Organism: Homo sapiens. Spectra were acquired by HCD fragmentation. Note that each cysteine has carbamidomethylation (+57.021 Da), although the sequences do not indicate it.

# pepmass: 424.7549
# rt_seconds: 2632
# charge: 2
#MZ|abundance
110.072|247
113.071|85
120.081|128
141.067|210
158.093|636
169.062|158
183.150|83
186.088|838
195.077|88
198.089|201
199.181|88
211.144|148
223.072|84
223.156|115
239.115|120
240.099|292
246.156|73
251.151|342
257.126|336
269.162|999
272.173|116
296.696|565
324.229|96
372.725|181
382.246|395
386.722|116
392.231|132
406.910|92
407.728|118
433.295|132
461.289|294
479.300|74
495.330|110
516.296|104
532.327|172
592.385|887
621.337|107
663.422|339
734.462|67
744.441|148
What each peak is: 269.162 y(2), 382.246 y(3), 495.330 y(4), 592.385 y(5), 296.696 y(5)^2+, 663.422 y(6), 734.462 y(7), 186.088 b(2), 257.126 b(3), 251.151 y(2)-H2O, 169.062 b(2)-NH3, 239.115 b(3)-H2O, 240.099 b(3)-NH3, 158.093 a(2), 183.150 internal-PI-CO, 211.144 internal-PI, 324.229 internal-PIL, 461.289 internal-PILH, 110.072 immonium H
Suggested sequence: NAAPILHL (confidence 99%)
Backbone bonds with an ion: 6 of 7 | Protein match: Acylglycerol kinase, mitochondrial (AGK, Q53H12) | Residues: 83-90 | Precursor neutral mass: 847.495 Da